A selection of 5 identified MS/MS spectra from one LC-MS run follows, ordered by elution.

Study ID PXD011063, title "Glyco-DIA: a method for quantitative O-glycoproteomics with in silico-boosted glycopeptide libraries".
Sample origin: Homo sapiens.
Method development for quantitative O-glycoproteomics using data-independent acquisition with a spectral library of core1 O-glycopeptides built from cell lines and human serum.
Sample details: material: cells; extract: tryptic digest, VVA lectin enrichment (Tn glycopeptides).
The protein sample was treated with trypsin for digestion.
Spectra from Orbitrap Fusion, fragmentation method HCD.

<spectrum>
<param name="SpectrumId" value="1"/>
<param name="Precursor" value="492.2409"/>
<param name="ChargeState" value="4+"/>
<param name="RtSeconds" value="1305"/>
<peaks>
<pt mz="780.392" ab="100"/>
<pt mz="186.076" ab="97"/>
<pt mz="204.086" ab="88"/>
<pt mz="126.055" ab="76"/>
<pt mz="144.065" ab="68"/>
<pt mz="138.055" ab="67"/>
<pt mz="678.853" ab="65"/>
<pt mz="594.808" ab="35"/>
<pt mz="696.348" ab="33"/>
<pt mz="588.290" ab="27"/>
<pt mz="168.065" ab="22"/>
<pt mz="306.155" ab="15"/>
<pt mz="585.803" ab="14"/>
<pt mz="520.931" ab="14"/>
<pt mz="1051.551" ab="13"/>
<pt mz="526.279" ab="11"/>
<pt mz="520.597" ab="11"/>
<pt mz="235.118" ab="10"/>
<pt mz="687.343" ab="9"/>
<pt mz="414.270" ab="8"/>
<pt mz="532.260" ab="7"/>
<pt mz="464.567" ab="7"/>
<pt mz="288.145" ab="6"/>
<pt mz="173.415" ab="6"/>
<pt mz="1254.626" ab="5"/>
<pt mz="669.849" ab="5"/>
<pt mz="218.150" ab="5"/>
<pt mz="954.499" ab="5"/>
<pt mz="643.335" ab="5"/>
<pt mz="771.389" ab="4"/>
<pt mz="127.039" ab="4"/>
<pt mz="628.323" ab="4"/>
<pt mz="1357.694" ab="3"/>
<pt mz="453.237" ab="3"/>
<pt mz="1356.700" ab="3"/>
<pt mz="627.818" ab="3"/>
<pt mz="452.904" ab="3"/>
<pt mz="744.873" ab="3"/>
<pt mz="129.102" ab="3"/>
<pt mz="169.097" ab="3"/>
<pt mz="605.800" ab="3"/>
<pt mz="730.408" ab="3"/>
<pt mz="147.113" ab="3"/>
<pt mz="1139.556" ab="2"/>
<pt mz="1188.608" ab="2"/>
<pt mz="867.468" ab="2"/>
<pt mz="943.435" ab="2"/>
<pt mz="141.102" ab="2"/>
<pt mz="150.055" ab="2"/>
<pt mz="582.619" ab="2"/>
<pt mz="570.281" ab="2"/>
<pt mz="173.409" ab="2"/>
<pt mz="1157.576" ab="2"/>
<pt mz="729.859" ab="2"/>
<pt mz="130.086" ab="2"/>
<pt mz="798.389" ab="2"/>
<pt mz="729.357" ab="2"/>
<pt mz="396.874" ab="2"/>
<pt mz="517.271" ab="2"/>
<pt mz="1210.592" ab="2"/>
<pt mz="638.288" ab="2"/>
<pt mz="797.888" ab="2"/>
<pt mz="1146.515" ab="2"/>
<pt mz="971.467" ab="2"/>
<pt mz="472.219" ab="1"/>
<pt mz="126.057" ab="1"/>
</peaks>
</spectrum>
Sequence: APHPSHTSQPVAK + O-linked sugar of composition HexNAc3 (+609.238 Da) (site open), probability 0.90
Fragment ions:
129.102 y1-H2O
130.086 y1-NH3
138.055 oxonium HexNAc fragment
141.102 a2
144.065 oxonium HexNAc fragment
147.113 y1
168.065 oxonium HexNAc-2H2O
169.097 b2
186.076 oxonium HexNAc-H2O
204.086 oxonium HexNAc
218.150 y2
235.118 int. PH
288.145 b3-H2O
306.155 b3
396.874 y11+++
414.270 y4
452.904 Y0+++
453.237 Y0+++ 13C
472.219 b9++
517.271 y10-H2O++
520.597 Y1+++
520.931 Y1+++ 13C
526.279 y10++
570.281 b11++
585.803 y11-H2O++
594.808 y11++
605.800 b12++
638.288 int. PSHTSQ
643.335 y12++
678.853 Y0++
730.408 y7
780.392 Y1++
867.468 y8
943.435 b9
954.499 y9
1051.551 y10
1139.556 b11
1188.608 y11
1210.592 b12
1356.700 Y0
1357.694 Y0 13C

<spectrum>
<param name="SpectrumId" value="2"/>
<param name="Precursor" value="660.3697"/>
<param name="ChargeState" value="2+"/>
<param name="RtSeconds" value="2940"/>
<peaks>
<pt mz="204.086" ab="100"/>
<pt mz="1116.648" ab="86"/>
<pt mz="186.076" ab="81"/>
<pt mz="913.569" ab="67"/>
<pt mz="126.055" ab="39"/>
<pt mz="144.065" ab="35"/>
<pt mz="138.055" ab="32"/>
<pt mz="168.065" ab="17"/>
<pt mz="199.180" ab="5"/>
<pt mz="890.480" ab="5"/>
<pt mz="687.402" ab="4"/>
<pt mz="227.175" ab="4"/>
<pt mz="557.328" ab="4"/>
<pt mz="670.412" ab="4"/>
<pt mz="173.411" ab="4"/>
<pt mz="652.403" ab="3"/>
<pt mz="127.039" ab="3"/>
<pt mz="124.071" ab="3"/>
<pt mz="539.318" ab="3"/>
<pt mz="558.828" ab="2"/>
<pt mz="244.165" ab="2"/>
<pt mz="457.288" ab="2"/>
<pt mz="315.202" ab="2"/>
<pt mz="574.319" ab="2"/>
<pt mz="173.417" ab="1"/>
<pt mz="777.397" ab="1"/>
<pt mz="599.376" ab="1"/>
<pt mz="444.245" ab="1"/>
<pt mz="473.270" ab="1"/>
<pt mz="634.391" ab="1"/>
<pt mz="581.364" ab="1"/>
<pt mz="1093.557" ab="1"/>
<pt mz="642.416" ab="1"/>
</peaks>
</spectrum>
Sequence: ILLTSAAPK plus O-linked sugar of composition HexNAc2 (+406.159 Da), site not determined, probability 0.90
Fragment ions:
138.055 oxonium HexNAc fragment
144.065 oxonium HexNAc fragment
168.065 oxonium HexNAc-2H2O
186.076 oxonium HexNAc-H2O
199.180 a2
204.086 oxonium HexNAc
227.175 b2
244.165 y2
315.202 y3
457.288 Y0++
473.270 y5
558.828 Y1++
574.319 y6
581.364 b6-H2O
599.376 b6
642.416 a7
652.403 b7-H2O
670.412 b7
687.402 y7
913.569 Y0
1116.648 Y1

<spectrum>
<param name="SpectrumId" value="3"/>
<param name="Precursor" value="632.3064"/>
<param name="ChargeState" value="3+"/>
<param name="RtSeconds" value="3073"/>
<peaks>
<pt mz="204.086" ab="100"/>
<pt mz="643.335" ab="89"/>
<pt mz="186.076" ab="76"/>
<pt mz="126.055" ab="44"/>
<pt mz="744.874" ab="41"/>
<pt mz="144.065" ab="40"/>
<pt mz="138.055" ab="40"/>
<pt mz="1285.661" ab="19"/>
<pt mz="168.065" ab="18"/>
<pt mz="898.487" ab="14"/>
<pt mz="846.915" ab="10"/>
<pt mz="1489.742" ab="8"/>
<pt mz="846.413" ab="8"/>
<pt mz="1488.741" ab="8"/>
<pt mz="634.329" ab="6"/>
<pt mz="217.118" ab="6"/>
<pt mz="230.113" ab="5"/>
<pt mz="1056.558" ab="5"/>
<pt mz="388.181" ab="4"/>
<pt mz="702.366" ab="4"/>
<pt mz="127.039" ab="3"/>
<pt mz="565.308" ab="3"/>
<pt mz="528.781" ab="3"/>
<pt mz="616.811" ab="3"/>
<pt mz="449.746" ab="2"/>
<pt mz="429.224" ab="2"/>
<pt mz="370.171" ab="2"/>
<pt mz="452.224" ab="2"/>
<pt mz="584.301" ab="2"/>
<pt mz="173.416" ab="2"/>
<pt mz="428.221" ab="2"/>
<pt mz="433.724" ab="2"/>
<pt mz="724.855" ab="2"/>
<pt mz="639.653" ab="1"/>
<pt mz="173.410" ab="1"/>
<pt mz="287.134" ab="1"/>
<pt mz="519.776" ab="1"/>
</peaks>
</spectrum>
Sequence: TQGTPVHLNYR plus O-linked sugar of composition HexNAc3 (+609.238 Da), site not determined, probability 0.90
Fragment ions:
138.055 oxonium HexNAc fragment
144.065 oxonium HexNAc fragment
168.065 oxonium HexNAc-2H2O
186.076 oxonium HexNAc-H2O
204.086 oxonium HexNAc
230.113 b2
287.134 b3
370.171 b4-H2O
388.181 b4
429.224 Y0+++
449.746 y7++
452.224 y3
519.776 y9-H2O++
528.781 y9++
565.308 y4
584.301 b6
643.335 Y0++
702.366 y5
744.874 Y1++
898.487 y7
1056.558 y9
1285.661 Y0
1488.741 Y1
1489.742 Y1 13C

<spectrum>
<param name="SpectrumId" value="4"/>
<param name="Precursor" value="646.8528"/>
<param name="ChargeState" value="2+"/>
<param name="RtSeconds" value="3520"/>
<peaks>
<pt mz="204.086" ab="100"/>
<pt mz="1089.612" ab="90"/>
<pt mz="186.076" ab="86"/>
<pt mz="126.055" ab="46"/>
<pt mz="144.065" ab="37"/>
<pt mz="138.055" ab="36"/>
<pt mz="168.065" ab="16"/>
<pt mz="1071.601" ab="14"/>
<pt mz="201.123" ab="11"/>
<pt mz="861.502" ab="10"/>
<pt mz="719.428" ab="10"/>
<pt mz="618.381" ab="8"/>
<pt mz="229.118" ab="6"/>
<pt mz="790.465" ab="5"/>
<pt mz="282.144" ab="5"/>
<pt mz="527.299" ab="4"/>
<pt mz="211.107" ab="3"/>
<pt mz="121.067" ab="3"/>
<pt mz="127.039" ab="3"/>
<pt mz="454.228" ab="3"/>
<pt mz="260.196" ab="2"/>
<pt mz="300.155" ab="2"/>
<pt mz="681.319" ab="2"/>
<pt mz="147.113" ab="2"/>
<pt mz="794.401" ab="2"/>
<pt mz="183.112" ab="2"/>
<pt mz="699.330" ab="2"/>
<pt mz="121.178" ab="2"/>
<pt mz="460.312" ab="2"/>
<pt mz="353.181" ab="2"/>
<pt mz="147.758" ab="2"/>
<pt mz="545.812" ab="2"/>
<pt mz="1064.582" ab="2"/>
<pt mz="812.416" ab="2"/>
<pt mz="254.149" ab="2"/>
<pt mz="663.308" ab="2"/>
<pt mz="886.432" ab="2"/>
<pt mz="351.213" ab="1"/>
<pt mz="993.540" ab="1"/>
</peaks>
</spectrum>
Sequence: EVAATGTSILK with O-linked sugar of composition HexNAc1 (+203.079 Da); the site is not settled, probability 0.90
Fragment ions:
138.055 oxonium HexNAc fragment
144.065 oxonium HexNAc fragment
147.113 y1
168.065 oxonium HexNAc-2H2O
186.076 oxonium HexNAc-H2O
201.123 a2
204.086 oxonium HexNAc
211.107 b2-H2O
229.118 b2
260.196 y2
282.144 b3-H2O
300.155 b3
351.213 y7-H2O++
353.181 b4-H2O
454.228 b5-H2O
460.312 y4
618.381 y6
699.330 b8-H2O
719.428 y7
790.465 y8
812.416 b9-H2O
861.502 y9
1089.612 Y0

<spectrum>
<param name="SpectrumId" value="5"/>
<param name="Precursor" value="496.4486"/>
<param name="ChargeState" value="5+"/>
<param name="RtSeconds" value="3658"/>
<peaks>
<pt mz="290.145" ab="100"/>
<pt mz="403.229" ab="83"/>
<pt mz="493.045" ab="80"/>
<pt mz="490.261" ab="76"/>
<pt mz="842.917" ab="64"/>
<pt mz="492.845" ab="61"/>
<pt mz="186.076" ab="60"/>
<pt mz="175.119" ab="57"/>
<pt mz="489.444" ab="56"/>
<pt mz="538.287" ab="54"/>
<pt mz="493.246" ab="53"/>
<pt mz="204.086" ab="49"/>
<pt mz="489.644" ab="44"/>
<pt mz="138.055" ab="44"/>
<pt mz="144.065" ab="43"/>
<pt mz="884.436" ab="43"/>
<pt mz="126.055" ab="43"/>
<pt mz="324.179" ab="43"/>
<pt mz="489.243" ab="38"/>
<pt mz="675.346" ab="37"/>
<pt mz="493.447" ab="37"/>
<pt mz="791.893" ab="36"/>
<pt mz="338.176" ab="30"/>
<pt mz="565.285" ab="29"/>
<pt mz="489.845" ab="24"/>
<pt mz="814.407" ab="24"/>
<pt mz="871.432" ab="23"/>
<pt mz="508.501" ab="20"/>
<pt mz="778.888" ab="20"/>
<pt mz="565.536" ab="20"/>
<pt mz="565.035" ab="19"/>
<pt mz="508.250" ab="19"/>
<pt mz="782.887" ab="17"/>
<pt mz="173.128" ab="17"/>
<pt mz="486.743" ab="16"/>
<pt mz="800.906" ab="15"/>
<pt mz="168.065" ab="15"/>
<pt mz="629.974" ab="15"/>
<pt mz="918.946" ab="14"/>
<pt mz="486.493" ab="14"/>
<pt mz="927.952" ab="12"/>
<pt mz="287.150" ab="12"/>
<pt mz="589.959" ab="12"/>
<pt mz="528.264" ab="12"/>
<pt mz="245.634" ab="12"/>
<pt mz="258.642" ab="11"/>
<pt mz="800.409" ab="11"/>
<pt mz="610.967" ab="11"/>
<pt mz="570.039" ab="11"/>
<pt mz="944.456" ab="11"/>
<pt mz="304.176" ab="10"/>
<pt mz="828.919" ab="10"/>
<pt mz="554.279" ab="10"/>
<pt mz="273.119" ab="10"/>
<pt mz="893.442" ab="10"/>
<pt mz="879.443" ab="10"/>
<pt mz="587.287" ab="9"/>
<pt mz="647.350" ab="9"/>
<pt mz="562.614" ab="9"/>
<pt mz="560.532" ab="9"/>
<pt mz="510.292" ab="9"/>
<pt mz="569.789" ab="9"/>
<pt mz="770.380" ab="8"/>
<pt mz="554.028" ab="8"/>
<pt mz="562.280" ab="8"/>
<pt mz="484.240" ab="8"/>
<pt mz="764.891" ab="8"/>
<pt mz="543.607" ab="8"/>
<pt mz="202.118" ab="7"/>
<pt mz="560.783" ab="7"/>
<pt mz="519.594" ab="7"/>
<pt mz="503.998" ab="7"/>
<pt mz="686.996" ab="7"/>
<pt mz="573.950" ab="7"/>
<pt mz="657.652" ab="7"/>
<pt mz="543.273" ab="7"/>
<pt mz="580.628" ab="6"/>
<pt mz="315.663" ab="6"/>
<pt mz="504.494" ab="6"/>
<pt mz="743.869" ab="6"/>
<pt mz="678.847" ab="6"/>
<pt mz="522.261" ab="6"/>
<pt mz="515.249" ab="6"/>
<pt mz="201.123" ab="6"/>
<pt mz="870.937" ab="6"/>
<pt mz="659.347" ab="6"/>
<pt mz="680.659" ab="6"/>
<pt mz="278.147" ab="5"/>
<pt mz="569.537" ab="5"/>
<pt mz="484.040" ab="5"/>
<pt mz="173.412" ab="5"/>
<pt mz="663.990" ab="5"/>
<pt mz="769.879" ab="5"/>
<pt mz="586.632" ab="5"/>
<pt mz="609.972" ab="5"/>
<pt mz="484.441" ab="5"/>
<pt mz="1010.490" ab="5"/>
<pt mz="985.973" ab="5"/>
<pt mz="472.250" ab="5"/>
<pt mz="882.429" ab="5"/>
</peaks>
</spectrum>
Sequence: FRPHHPEERPTTAAGTSLDR, carrying O-linked sugar of composition HexNAc1 (+203.079 Da) at an undetermined site, probability 0.90
Fragment ions:
138.055 oxonium HexNAc fragment
144.065 oxonium HexNAc fragment
168.065 oxonium HexNAc-2H2O
173.128 int. SL-CO
175.119 y1
186.076 oxonium HexNAc-H2O
201.123 int. SL
202.118 y3++
204.086 oxonium HexNAc
245.634 y4++
273.119 y2-NH3
287.150 b2-NH3
290.145 y2
304.176 b2
315.663 y6-H2O++
338.176 b5++
403.229 y3
472.250 y4-H2O
490.261 y4
510.292 a4
519.594 b13+++
538.287 b4
543.273 b14+++
543.607 b14+++ 13C
562.280 b15+++
562.614 b15+++ 13C
569.537 Y0++++
569.789 Y0++++ 13C
570.039 Y0++++ 13C2
647.350 a5
675.346 b5
678.847 y13-H2O++
769.879 b13-H2O++
770.380 b13-NH3++
778.888 b13++
791.893 y15-H2O++
800.906 y15++
814.407 b14++
842.917 b15++
884.436 b16-H2O++
893.442 b16++
927.952 b17-H2O++